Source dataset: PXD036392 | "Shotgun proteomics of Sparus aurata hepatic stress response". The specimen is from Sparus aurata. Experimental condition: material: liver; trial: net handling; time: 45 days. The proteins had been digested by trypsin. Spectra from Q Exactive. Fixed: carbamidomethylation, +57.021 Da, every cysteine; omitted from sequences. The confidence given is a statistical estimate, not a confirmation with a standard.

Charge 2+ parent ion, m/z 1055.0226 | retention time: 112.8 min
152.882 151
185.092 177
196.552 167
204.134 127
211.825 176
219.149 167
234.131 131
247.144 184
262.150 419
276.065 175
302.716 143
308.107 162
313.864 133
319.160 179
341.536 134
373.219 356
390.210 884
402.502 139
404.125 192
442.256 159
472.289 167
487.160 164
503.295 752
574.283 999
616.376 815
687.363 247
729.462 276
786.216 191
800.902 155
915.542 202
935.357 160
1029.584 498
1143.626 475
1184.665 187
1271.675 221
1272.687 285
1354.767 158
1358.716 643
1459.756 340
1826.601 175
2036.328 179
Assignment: VFCDQTSQNGGWLLIQSR
Assignment confidence: 90%
Other contenders: none
Modifications: only the fixed ones
Mass error: +9.3 ppm
Matched intensity: 57%
Bond coverage: 12 of 17
Source protein: Fibrinogen beta chain (fgb, A0A671UJ46)
Location: 270-287
Observed mass: 2108.031 Da
Explained peaks:
y2 262.150
y3 390.210
y4 503.295
y5 616.376
y6 729.462
y7 915.542
y9 1029.584
y10 1143.626
y11 1271.675
y12 1358.716
y13 1459.756
b2 247.144
a2 219.149
CD internal 276.065
FC internal 308.107
CDQ internal 404.125
y11 iso1 1272.687